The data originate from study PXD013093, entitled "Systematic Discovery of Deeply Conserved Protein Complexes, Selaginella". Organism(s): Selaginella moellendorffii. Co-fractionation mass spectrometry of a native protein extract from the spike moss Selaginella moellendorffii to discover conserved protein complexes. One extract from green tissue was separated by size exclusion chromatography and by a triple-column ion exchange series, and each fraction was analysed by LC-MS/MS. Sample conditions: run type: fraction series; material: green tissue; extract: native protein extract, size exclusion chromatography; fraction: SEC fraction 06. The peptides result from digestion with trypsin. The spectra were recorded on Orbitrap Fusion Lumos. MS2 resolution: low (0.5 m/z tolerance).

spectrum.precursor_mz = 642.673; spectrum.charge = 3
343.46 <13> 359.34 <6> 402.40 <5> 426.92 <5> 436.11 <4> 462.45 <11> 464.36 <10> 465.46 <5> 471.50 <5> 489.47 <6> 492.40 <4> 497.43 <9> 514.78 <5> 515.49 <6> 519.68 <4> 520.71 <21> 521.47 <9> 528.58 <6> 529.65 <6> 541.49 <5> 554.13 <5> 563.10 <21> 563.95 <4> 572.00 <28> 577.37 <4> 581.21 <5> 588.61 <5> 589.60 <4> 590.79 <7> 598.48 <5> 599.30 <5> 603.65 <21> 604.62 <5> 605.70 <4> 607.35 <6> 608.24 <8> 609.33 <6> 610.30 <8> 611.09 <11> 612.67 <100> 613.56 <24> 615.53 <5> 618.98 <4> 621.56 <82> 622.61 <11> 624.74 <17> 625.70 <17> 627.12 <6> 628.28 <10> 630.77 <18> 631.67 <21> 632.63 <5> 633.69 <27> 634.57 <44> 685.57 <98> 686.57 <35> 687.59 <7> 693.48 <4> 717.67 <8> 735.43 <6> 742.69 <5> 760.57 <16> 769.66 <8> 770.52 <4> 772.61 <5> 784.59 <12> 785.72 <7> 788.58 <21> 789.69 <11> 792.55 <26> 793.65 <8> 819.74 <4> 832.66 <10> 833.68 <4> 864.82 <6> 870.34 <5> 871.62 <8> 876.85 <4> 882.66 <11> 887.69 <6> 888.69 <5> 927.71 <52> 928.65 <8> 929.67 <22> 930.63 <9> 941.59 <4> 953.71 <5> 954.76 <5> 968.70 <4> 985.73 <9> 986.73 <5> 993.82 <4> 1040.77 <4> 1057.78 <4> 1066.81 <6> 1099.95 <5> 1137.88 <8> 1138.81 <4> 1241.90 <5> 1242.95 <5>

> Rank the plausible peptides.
{"RTPDEVATANSVPVNSLR": "99%"}

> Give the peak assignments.
y6^2 at 343.46; b9-H2O^2 at 462.45; b11^2 at 572.00; b12-H2O^2 or b12-NH3^2 at 612.67; b12^2 at 621.56; y6 at 685.57; y6+i at 686.57; y7 at 784.59; y7+i at 785.72; b8 at 870.34; y8 at 871.62; b9 at 941.59; y9 at 985.73; y9+i at 986.73

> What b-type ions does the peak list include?
b8, b9, b11 and b12.

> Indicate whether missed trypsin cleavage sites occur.
After R1; 1 in total.

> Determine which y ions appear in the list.
y6, y7, y8 and y9.

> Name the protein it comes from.
Cytochrome b-c1 complex subunit Rieske, mitochondrial (SELMODRAFT_94112, D8RI84), residues 167 to 184; number of other genes with the same peptide: 1.